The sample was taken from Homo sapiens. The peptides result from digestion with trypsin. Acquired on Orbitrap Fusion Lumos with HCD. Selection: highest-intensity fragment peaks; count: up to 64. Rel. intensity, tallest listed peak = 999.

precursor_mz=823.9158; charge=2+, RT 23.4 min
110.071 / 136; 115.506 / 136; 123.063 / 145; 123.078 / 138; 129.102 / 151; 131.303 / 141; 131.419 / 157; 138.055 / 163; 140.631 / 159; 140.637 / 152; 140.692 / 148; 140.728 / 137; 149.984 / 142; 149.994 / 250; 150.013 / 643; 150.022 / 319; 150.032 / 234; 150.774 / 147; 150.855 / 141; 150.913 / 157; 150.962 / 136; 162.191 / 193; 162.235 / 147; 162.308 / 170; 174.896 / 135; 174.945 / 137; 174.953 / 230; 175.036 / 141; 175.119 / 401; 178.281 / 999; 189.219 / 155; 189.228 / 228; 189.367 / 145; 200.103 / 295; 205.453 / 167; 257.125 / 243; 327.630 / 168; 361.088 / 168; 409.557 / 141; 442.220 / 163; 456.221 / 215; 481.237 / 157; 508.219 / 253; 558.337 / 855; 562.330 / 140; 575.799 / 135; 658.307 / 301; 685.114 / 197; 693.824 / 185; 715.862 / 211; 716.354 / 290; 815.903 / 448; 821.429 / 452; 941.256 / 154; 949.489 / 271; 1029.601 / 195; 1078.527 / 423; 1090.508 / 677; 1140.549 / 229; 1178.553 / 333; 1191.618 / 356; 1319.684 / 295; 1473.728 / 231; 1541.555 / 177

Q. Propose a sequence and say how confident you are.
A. AQQQLEQEFNQKR
Probability: 0.99

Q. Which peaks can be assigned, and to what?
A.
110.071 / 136 unassigned; 115.506 / 136 unassigned; 123.063 / 145 unassigned; 123.078 / 138 unassigned; 129.102 / 151 unassigned; 131.303 / 141 unassigned; 131.419 / 157 unassigned; 138.055 / 163 unassigned; 140.631 / 159 unassigned; 140.637 / 152 unassigned; 140.692 / 148 unassigned; 140.728 / 137 unassigned; 149.984 / 142 unassigned; 149.994 / 250 unassigned; 150.013 / 643 unassigned; 150.022 / 319 unassigned; 150.032 / 234 unassigned; 150.774 / 147 unassigned; 150.855 / 141 unassigned; 150.913 / 157 unassigned; 150.962 / 136 unassigned; 162.191 / 193 unassigned; 162.235 / 147 unassigned; 162.308 / 170 unassigned; 174.896 / 135 unassigned; 174.945 / 137 unassigned; 174.953 / 230 unassigned; 175.036 / 141 unassigned; 175.119 / 401 y1; 178.281 / 999 unassigned; 189.219 / 155 unassigned; 189.228 / 228 unassigned; 189.367 / 145 unassigned; 200.103 / 295 b2; 205.453 / 167 unassigned; 257.125 / 243 unassigned; 327.630 / 168 unassigned; 361.088 / 168 unassigned; 409.557 / 141 unassigned; 442.220 / 163 unassigned; 456.221 / 215 b4; 481.237 / 157 unassigned; 508.219 / 253 unassigned; 558.337 / 855 unassigned; 562.330 / 140 unassigned; 575.799 / 135 unassigned; 658.307 / 301 unassigned; 685.114 / 197 unassigned; 693.824 / 185 unassigned; 715.862 / 211 y11-NH3++; 716.354 / 290 unassigned; 815.903 / 448 unassigned; 821.429 / 452 y6; 941.256 / 154 unassigned; 949.489 / 271 y7; 1029.601 / 195 unassigned; 1078.527 / 423 y8; 1090.508 / 677 unassigned; 1140.549 / 229 unassigned; 1178.553 / 333 unassigned; 1191.618 / 356 y9; 1319.684 / 295 y10; 1473.728 / 231 unassigned; 1541.555 / 177 unassigned

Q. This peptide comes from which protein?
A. Rab GTPase-binding effector protein 1 (RABEP1, Q15276), residues 31 to 43.

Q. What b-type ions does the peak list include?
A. b2 and b4.

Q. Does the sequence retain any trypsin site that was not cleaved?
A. Yes; the enzyme missed 1, after K12.

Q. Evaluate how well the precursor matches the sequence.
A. Computed m/z 823.9159, giving -0.1 ppm error.